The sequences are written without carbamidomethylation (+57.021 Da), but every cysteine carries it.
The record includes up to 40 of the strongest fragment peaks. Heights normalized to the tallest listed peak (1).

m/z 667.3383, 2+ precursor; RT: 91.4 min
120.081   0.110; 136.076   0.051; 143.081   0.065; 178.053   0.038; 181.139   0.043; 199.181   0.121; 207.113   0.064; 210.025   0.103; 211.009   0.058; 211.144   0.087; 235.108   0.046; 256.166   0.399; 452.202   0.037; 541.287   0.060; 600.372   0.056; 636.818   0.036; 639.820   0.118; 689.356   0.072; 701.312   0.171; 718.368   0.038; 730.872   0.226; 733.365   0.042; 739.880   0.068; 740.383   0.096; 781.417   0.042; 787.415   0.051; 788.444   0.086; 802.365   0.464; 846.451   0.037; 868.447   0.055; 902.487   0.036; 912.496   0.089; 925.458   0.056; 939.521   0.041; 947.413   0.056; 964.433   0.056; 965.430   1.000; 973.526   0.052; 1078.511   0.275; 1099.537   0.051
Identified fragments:
* 181.139 = y1
* 541.287 = y4
* 701.312 = y5
* 802.365 = y6
* 965.430 = y7
* 1078.511 = y8
* 143.081 = b2
* 256.166 = b3
* 947.413 = y7-H2O
* 136.076 = Imm-Y
Interpretation: AALIYTCTVCR(+6.02) [99%]
Formula: C50[13C]6H94N16O17S2 | Mass error: -0.4 ppm | Bonds covered: 7 of 10 | Protein: Zinc finger protein 706 (ZNF706, Q9Y5V0) | Taxon: Homo sapiens | Stretches of unproven order: T8-C10

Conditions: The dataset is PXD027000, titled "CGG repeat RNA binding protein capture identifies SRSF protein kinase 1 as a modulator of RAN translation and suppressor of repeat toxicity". Source species: Homo sapiens. Sample conditions: strain: HEK293T; material: cells; extract: FLAG pull-down of PP7-tagged RNA. Digestion: trypsin. Instrument used: Orbitrap Fusion. Fragmentation used: HCD.